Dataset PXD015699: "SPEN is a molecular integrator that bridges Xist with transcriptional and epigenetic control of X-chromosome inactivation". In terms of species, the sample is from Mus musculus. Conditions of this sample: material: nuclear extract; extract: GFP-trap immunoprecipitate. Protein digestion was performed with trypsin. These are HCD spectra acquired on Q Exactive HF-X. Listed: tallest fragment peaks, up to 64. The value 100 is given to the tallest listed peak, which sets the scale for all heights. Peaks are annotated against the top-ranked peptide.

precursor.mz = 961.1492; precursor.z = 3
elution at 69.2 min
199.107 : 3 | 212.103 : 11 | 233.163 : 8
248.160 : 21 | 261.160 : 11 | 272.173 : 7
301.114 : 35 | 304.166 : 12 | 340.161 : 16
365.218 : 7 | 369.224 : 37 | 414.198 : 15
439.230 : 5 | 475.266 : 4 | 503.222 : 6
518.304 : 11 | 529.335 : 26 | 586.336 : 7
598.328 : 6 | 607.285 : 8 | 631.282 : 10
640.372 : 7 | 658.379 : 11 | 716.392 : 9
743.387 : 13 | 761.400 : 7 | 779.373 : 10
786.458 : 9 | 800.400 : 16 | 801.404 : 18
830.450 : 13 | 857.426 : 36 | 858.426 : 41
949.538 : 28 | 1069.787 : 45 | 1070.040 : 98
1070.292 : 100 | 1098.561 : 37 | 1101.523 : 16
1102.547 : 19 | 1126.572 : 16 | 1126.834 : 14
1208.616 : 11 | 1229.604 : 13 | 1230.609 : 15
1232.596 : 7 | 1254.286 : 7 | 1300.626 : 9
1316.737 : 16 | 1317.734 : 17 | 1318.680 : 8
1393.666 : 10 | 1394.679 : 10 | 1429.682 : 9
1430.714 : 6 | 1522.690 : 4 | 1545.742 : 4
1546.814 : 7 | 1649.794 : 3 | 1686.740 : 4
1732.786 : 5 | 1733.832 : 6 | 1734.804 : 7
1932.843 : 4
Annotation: y2 +TK 248.160, y5 +PAI 529.335, y6 +E 658.379, y7 +K 786.458, y8 +Y 949.538, y8++ 475.266, y10++ +FV 598.328, b3 +VGF 304.166, b12 1300.626, b13 +E 1429.682, b14++ +Q 779.373, b15 +E 1686.740, y6-H2O 640.372, b6-H2O 607.285
Call: VGFYGTKFGDLDEQEFVYKEPAITK (confidence 90%)
PTMs: none
Molecular formula: C135H197N29O41
Mass error: +1.2 ppm
Intensity explained: 16%
Bond coverage: 10 of 24
Observed mass: 2880.426 Da
Another precursor seems to contribute: MIQNQNAAFQPNQYQMLGGPGGYPPR [z=3] - y2 272.173, y3 369.224, y7 743.387, y9 857.426, y12 1229.604